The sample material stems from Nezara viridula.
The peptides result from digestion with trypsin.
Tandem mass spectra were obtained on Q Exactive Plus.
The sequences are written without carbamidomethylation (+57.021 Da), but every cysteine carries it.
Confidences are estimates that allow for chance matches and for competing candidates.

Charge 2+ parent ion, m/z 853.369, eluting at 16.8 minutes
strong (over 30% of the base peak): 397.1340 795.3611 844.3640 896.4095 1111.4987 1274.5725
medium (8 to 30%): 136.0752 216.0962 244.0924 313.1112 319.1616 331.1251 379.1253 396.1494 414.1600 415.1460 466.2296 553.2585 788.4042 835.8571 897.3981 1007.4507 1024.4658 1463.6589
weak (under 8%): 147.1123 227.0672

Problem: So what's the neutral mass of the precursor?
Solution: 1704.723 Da, which is the difference m/z − 1.00728 multiplied by 2.

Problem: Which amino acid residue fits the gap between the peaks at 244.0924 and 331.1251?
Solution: The peaks are 87.0327 apart, matching serine (S) with residue mass 87.0320.

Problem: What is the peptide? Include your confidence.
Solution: QDSTYSQTNQSFGDK
Assignment confidence: firm

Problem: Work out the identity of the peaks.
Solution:
  147.1123 y1
  319.1616 y3
  466.2296 y4
  553.2585 y5
  795.3611 y7
  896.4095 y8
  1024.4658 y9
  1111.4987 y10
  1274.5725 y11
  244.0924 b2
  331.1251 b3
  1007.4507 y9-NH3
  227.0672 b2-NH3
  313.1112 b3-H2O
  414.1600 b4-H2O
  415.1460 b4-NH3
  216.0962 a2
  844.3640 parent-H2O++
  136.0752 imm. Y

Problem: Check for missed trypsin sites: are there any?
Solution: Count: 0.

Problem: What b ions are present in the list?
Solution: b2 and b3.

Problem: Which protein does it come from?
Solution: D-aminoacyl-tRNA deacylase (NEZAVI_LOCUS5673, A0A9P0E7E8), residues 183 to 197.

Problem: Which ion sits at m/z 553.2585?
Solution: m/z 553.2585, ion y5, the last 5 residues (SFGDK), charge 1+.